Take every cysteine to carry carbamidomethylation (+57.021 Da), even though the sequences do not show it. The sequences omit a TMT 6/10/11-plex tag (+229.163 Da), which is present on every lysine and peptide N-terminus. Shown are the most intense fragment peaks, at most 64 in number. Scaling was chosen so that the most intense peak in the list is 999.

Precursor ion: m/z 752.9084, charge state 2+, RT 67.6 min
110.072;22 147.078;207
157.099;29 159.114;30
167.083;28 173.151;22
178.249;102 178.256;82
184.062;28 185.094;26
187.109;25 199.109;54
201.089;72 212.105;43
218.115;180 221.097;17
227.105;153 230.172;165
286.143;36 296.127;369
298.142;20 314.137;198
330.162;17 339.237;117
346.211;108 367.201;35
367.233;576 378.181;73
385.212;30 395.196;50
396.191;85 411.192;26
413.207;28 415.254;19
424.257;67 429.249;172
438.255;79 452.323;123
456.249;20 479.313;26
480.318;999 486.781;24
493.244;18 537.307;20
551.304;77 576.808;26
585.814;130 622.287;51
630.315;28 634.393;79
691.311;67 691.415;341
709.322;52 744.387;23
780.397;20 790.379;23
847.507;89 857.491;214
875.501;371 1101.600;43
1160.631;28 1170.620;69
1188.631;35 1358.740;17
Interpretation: HIPGGPSPESVAQ
Est. probability: 99%
Calculated monoisotopic mass: 1503.7884 Da
Mass error: +9.2 ppm
Bonds covered: 10 of 12
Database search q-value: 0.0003
From protein: Argininosuccinate lyase (argH, B8FWX3)
Location: 434-446
Specificity: one end was not made by the enzyme
Stretches of unproven order: P3-G4, P6-S7
Annotation: b2 480.32, b1 367.23, b7 875.50, internal SPE-H2O 296.13, b5 691.42, b7-H2O 857.49, y1 147.08, internal SPE 314.14, y2 218.12, b7-H2O(2+) 429.25, cleaved tag 230.17, internal PE 227.11, b10-H2O(2+) 585.81, a2 452.32, a1 339.24, a7 847.51, internal PGGPS 396.19, b4 634.39, b7(2+) 438.26, b9(2+) 551.30, y2-NH3 201.09, b10-H2O 1170.62, internal PE-CO 199.11, b9 1101.60, internal PGG 212.11, b10 1188.63, internal SV-CO 159.11, internal PS-CO 157.10, internal PS-H2O 167.08, a10 1160.63, internal PESV 413.21, y6 630.32, internal PS 185.09, internal PSPE 411.19, internal SV 187.11, b8(2+) 486.78, immonium H 110.07, internal PGGPSP 493.24, b12 1358.74

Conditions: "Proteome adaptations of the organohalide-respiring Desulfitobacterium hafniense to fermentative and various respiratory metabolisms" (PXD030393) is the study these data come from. Source organism: Desulfitobacterium hafniense DCB-2. Recorded for this sample: strain: DCB-2; material: cells; extract: OFF-Gel peptide fraction; fraction: 04. enzyme=trypsin. Spectra were recorded on Orbitrap Fusion Lumos using HCD fragmentation.